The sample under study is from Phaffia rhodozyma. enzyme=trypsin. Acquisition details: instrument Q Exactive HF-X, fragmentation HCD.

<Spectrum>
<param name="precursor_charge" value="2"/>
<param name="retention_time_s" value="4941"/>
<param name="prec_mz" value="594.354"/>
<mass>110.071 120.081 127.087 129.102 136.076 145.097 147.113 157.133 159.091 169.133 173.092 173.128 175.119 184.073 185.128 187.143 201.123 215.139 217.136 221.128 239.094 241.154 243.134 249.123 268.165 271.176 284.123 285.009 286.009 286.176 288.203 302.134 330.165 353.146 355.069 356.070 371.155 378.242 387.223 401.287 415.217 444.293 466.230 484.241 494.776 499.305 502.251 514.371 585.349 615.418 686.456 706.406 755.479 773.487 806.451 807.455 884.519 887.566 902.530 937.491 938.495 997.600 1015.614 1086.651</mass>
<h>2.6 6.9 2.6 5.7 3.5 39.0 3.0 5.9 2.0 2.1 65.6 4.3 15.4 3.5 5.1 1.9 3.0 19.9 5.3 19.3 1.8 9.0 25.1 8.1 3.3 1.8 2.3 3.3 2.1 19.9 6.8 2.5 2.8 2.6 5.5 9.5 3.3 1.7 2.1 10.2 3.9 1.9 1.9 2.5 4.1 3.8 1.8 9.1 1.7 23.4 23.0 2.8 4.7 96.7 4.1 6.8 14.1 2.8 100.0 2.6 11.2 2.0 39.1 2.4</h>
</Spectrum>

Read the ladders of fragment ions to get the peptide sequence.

Taking the precursor at m/z 594.354 with its charge of 2+, we get a neutral mass of 1186.693 Da.

y ladder (C-terminus first), start = water + proton (19.018):
y1 175.119: +156.101 = R
y2 288.203: +113.084 = L/I
y3 401.287: +113.084 = L/I
y4 514.371: +113.084 = L/I
y5 615.418: +101.047 = T
y6 686.456: +71.038 = A
y7 773.487: +87.031 = S
y8 902.530: +129.043 = E
y9 1015.614: +113.084 = L/I
y10 1086.651: +71.037 = A
From the last y ion to the intact peptide (MH+): 101.05 = T

b series, read from the N-terminus, beginning at a proton (1.007):
b2 173.092: +172.085 = tentatively A + T, order unknown
b3 286.176: +113.084 = L/I
b4 415.217: +129.041 = E
b5 502.251: +87.034 = S

The assignment is TAIESATLLLR, and calculation gives its mass as 1186.692 Da. The steps do not tell L from I, so the letters chosen there are not shown by the ladders.

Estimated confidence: secure, 99%
Explained peaks: a(2) (145.097) | internal AI-CO (157.133) | b(2) (173.092) | y(1) (175.119) | internal AI (185.128) | internal TL-CO (187.143) | internal TL (215.139) | internal IE (243.134) | b(3)-H2O (268.165) | y(2)-NH3 (271.176) | b(3) (286.176) | y(2) (288.203) | internal IES (330.165) | y(7)-H2O^2+ (378.242) | a(4) (387.223) | y(3) (401.287) | b(4) (415.217) | b(5)-H2O (484.241) | y(9)-H2O^2+ (499.305) | b(5) (502.251) | y(4) (514.371) | precursor-H2O^2+ (585.349) | y(5) (615.418) | y(6) (686.456) | y(7)-H2O (755.479) | y(7) (773.487) | y(8)-H2O (884.519) | y(8) (902.530) | y(9)-H2O (997.600) | y(9) (1015.614) | y(10) (1086.651)